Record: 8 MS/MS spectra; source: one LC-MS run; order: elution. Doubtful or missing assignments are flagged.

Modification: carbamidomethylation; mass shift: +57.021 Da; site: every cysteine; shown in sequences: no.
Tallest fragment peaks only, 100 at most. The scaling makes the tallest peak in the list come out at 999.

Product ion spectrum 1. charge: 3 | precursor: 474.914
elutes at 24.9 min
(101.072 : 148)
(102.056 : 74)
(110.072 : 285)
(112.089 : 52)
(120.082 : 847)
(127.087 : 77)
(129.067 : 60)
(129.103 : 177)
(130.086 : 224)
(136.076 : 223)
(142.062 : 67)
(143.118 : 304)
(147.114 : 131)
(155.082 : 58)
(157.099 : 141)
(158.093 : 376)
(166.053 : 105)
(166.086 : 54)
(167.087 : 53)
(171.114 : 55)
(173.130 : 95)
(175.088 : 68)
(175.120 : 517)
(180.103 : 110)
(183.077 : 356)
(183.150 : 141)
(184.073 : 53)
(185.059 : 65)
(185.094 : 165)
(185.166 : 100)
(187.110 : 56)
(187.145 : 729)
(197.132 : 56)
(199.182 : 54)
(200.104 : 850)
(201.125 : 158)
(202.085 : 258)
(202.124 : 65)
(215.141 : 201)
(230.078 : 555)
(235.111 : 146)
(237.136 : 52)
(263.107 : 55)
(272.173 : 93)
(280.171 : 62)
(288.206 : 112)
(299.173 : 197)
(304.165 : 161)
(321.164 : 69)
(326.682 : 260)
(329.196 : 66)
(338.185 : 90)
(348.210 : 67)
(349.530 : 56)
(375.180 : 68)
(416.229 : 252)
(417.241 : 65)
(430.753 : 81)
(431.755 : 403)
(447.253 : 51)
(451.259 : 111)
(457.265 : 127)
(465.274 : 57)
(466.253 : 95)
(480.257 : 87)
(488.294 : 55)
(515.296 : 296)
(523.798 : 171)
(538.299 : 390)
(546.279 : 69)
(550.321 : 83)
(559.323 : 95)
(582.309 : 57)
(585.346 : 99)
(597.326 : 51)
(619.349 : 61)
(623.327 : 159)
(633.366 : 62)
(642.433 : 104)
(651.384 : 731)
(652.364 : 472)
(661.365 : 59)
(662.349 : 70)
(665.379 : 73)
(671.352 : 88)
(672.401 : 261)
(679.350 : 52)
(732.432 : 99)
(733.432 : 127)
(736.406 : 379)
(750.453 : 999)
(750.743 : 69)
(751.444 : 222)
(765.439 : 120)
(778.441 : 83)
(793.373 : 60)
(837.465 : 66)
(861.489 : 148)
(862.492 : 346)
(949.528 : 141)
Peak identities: nothing assigned
Leading candidate: none found

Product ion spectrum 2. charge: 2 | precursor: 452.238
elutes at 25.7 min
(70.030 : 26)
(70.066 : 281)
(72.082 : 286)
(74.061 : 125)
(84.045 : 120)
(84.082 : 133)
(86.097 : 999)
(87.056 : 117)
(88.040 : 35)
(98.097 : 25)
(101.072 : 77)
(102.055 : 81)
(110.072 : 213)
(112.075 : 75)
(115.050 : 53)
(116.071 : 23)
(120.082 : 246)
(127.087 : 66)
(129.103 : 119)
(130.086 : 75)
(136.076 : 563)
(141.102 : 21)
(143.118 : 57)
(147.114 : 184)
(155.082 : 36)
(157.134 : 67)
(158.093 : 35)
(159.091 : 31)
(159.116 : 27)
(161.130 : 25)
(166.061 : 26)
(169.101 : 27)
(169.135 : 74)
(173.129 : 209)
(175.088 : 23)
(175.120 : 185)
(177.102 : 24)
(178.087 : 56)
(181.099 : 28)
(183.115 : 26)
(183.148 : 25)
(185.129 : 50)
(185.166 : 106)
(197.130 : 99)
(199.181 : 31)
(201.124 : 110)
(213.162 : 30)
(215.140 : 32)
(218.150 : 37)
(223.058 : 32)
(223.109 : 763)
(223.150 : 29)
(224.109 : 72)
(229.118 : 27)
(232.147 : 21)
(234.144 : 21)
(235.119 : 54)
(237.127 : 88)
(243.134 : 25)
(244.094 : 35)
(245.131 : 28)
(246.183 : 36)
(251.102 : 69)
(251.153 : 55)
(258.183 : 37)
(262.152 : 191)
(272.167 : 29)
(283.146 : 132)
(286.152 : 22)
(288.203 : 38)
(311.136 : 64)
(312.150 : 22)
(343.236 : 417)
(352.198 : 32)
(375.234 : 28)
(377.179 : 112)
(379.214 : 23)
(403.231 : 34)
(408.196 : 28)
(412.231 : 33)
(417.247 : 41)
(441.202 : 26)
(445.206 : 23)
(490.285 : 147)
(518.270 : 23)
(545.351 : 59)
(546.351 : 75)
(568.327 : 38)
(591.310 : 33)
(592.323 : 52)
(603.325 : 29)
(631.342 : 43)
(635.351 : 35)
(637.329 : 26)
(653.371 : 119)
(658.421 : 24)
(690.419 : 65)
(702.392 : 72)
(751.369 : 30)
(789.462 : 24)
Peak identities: nothing assigned
Leading candidate: unidentified

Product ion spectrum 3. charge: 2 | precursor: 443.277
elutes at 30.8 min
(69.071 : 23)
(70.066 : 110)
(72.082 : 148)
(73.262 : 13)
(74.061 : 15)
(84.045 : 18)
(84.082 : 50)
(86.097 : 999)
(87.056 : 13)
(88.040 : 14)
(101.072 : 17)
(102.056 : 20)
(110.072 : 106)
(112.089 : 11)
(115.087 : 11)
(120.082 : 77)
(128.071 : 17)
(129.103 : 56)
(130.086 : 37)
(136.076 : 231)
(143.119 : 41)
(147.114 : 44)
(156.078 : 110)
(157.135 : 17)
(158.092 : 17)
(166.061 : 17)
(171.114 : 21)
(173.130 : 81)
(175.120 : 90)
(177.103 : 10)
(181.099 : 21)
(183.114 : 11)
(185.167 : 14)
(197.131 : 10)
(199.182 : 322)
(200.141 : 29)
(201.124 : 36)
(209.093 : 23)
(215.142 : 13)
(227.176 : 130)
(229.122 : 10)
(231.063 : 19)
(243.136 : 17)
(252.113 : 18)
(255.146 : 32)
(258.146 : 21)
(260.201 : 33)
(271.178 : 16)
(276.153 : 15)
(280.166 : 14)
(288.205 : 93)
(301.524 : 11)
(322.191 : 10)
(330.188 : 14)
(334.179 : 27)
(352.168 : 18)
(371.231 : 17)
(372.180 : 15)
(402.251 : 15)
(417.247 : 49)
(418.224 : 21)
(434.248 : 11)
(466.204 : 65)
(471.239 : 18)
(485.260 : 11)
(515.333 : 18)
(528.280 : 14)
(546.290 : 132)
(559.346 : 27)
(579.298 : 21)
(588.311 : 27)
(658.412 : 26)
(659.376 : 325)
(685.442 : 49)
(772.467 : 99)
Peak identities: immonium E-H2O 84.05; immonium L/I 86.10; immonium E 102.06; y1-NH3 158.09; y1 175.12; a2 199.18; internal IE-CO 215.14; b2 227.18; internal IE 243.14; y2-NH3 271.18; y2 288.21; y5(2+) 330.19; internal IEE 372.18; y3 417.25; internal LIEE 485.26; y4-H2O 528.28; y4 546.29; y5 659.38; y6 772.47
Leading candidate: ILIEELR - 0.75; else LLLEELR - 0.15
Leucine and isoleucine cannot be told apart here.

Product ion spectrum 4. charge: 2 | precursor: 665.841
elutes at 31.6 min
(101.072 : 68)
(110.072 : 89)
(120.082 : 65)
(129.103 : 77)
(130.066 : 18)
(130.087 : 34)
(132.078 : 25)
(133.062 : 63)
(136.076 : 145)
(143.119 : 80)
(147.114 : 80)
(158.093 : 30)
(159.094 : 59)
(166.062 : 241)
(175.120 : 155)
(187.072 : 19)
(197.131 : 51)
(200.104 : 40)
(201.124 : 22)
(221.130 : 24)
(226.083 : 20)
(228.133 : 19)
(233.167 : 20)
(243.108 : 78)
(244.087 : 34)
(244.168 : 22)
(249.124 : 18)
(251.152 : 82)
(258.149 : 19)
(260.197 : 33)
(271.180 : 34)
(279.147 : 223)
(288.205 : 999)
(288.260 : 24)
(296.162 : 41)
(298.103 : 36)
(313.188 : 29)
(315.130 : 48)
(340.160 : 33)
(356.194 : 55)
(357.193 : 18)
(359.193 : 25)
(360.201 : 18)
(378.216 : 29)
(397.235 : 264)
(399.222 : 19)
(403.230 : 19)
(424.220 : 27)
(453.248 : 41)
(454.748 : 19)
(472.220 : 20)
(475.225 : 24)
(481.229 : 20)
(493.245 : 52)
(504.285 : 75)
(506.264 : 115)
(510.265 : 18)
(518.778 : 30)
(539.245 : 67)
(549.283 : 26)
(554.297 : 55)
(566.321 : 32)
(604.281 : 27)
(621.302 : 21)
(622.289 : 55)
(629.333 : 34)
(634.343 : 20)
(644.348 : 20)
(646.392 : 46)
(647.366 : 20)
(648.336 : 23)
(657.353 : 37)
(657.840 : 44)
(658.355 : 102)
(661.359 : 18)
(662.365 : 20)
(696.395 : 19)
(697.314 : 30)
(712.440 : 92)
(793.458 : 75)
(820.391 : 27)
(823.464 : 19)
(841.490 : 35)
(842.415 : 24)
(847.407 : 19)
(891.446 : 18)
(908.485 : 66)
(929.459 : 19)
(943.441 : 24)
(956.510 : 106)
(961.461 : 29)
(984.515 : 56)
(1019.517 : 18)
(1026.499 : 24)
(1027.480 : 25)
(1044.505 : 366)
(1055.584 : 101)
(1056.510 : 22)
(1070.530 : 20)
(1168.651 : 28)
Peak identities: nothing assigned
Leading candidate: no reliable match

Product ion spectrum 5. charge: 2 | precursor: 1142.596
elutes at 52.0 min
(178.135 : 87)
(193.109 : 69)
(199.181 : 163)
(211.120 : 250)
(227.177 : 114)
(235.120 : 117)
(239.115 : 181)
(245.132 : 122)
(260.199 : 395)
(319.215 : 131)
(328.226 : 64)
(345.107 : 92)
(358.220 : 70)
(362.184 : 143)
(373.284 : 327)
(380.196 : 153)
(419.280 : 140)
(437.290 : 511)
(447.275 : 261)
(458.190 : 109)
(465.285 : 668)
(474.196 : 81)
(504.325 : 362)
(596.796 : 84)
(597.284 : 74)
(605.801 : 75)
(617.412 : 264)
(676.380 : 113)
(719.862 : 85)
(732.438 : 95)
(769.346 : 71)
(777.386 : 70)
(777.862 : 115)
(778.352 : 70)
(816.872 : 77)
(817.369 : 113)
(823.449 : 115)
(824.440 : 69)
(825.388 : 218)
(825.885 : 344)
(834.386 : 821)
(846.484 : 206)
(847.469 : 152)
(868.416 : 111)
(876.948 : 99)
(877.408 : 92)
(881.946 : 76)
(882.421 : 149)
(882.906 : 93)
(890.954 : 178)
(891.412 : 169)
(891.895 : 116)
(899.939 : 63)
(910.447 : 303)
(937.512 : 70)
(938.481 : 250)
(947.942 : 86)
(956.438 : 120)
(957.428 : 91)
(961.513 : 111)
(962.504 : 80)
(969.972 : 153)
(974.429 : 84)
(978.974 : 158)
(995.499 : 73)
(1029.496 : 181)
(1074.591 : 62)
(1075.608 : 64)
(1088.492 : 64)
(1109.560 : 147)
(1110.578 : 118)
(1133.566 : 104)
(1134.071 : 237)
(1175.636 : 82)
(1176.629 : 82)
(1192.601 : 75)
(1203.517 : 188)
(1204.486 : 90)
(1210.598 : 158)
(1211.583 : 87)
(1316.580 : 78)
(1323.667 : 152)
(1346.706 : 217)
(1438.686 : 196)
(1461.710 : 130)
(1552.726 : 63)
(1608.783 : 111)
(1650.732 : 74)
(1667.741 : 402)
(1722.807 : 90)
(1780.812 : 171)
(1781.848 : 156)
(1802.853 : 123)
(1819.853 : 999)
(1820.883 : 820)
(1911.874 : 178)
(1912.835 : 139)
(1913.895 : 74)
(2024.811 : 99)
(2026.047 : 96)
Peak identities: nothing assigned
Leading candidate: unidentified

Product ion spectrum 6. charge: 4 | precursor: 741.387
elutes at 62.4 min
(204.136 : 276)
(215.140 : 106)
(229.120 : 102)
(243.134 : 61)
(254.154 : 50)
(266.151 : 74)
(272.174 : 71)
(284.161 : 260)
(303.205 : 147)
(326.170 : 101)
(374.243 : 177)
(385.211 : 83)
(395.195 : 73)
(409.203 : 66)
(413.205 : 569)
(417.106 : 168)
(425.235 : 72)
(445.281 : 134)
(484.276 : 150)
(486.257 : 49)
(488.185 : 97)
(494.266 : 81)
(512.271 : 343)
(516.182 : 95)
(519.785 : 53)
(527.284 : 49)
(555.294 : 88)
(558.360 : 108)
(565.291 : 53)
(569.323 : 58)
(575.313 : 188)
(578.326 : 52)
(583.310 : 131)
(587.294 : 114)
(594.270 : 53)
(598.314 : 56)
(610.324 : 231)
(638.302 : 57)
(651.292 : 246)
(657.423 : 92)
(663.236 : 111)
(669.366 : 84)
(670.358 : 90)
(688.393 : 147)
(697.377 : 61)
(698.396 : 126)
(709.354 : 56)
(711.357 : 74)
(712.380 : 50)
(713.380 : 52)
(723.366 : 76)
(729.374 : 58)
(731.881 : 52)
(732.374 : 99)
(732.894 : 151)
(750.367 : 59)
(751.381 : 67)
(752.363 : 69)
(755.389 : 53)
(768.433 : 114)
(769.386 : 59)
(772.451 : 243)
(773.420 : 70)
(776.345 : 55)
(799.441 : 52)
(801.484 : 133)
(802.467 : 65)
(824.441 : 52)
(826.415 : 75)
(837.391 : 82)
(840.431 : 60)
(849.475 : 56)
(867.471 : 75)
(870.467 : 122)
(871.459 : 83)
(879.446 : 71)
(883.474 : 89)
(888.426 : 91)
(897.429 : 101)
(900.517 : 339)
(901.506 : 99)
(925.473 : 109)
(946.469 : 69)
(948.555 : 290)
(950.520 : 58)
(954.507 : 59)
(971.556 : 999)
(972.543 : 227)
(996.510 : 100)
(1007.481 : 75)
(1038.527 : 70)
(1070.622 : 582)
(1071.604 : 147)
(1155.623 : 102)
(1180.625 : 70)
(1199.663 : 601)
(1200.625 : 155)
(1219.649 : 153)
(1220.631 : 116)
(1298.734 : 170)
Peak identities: nothing assigned
Leading candidate: no confident match
A peptide near this m/z would explain some peaks: SPVEVAQDVLAAVGK (2+), giving y2 204.14; b3 284.16; y3 303.21; y4 374.24; b4 413.21; b5 512.27; y6 558.36; b6 583.31; y8 772.45; y9 900.52; y10 971.56; y11 1070.62; b12 1180.63; y12 1199.66; y13 1298.73

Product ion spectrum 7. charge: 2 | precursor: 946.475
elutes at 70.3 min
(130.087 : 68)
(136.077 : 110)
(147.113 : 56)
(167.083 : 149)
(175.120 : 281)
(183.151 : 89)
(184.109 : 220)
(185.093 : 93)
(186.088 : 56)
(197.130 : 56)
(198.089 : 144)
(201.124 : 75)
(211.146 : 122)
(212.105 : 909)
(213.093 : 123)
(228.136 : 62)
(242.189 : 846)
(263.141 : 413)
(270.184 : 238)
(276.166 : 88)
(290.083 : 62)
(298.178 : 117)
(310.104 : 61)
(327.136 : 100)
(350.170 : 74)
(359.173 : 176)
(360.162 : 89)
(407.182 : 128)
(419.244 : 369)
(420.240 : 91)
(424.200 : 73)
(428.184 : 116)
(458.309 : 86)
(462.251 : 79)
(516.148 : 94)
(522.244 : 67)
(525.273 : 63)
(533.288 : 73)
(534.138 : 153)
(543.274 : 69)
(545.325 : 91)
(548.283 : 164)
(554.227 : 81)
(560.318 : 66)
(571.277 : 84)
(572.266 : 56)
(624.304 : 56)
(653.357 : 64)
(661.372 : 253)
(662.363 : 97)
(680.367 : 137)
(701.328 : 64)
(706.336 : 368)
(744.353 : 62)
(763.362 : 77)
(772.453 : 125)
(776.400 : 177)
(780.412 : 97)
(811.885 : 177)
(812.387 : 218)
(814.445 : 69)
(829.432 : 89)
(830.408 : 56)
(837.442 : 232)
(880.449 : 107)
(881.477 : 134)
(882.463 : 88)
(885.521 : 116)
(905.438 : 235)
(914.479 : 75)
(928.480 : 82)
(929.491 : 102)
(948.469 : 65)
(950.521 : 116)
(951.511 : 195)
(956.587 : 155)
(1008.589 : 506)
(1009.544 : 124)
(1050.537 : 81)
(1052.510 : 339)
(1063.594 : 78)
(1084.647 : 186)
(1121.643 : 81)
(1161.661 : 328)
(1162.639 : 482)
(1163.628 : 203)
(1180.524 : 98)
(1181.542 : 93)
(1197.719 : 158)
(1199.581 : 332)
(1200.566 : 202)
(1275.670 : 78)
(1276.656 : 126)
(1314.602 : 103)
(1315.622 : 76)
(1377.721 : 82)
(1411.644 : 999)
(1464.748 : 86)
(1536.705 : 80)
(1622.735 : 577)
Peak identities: nothing assigned
Leading candidate: no reliable match

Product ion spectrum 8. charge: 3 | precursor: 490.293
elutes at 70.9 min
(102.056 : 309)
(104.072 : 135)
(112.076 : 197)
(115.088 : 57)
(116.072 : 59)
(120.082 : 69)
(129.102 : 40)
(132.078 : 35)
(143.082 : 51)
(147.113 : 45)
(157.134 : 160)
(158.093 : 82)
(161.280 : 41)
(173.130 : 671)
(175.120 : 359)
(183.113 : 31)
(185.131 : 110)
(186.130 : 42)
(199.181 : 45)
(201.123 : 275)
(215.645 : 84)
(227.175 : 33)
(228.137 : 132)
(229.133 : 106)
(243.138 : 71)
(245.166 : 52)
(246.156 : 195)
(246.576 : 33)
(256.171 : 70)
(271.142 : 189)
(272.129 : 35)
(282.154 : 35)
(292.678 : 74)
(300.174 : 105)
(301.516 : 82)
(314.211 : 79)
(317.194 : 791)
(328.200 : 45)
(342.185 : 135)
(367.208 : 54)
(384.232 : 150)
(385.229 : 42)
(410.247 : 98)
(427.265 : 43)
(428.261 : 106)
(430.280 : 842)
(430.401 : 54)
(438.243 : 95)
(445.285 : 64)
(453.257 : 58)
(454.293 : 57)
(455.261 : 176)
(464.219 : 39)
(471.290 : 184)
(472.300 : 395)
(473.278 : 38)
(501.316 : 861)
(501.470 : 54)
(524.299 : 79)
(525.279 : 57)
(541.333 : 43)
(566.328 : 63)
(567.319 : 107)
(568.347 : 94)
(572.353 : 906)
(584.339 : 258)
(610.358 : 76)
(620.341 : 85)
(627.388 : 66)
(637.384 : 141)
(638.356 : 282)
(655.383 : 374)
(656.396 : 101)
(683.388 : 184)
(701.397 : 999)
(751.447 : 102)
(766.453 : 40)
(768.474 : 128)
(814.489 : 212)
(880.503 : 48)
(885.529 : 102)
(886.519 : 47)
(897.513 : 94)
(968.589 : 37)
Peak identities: nothing assigned
Leading candidate: no confident match

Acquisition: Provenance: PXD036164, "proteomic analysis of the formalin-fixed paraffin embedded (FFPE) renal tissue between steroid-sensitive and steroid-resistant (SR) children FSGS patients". The sample originates from Homo sapiens. FFPE sections deparaffinized (xylene, ethanol series), lysed/reduced/alkylated at 99°C, trypsin digested, C18 desalted; EASY-nLC 1200 C18 75 min gradient on Q Exactive HF-X, DDA, HCD. Sample conditions: material: kidney biopsy, formalin-fixed paraffin-embedded; clinical group: focal segmental glomerulosclerosis (children). enzyme=trypsin. Method used for fragmentation: HCD.